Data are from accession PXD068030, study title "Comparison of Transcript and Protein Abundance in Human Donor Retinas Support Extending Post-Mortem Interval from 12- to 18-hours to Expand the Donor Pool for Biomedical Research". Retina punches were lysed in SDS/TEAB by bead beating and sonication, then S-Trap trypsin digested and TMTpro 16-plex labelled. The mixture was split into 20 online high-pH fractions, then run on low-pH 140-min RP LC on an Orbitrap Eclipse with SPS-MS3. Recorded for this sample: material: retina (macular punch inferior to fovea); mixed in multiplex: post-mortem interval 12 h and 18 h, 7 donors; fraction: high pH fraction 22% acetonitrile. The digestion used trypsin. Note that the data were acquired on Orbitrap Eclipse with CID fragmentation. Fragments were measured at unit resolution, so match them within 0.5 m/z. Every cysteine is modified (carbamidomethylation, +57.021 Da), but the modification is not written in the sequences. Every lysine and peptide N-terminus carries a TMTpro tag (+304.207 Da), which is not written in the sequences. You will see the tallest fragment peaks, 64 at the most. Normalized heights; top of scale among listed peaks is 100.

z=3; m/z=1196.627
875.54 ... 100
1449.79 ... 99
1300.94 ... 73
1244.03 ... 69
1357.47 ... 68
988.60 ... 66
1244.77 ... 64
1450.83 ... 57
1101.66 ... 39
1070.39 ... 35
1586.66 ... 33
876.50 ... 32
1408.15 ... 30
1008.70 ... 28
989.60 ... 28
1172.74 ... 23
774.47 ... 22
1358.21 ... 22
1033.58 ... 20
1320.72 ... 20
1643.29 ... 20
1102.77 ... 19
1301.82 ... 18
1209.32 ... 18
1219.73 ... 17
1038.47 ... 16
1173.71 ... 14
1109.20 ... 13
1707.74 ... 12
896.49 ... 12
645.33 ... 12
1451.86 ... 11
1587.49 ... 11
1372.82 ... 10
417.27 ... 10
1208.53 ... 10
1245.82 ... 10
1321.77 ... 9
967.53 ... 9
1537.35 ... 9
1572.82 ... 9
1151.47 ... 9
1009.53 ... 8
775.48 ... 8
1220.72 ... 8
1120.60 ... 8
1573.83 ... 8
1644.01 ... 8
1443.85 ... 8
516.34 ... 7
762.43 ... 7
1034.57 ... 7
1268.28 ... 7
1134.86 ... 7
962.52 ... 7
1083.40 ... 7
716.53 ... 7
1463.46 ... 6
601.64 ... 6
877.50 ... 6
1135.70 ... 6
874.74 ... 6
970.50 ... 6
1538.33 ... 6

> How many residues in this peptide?
It contains 30 residues.

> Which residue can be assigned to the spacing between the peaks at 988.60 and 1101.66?
The two peaks differ by 113.06; this matches leucine or isoleucine (L/I), residue mass 113.08.

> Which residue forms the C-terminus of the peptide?
Arginine (R).

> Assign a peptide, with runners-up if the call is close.
SPSWISASVTEPLEQVEAEAALLTEEVLER - 0.99

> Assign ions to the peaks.
417.27 -> y3, 516.34 -> y4, 645.33 -> y5, 762.43 -> b4, 774.47 -> y6, 775.48 -> y6 isotope, 875.54 -> y7 or b5, 962.52 -> b6, 970.50 -> y8-H2O, 988.60 -> y8, 989.60 -> y8 isotope, 1008.70 -> b16++, 1033.58 -> b7, 1034.57 -> b7 isotope, 1070.39 -> y19++, 1101.66 -> y9, 1102.77 -> y9 isotope, 1120.60 -> b8, 1134.86 -> y20++, 1172.74 -> y10, 1173.71 -> y10 isotope, 1208.53 -> b20++, 1219.73 -> b9, 1220.72 -> b9 isotope, 1244.03 -> b21++, 1300.94 -> b22++, 1320.72 -> b10, 1321.77 -> b10 isotope, 1357.47 -> b23++ or y25++, 1372.82 -> y12, 1408.15 -> b24++, 1443.85 -> y13, 1449.79 -> b11, 1450.83 -> b11 isotope, 1463.46 -> b25-H2O++, 1572.82 -> y14, 1573.83 -> y14 isotope, 1586.66 -> b27++, 1643.29 -> b28++, 1707.74 -> b29++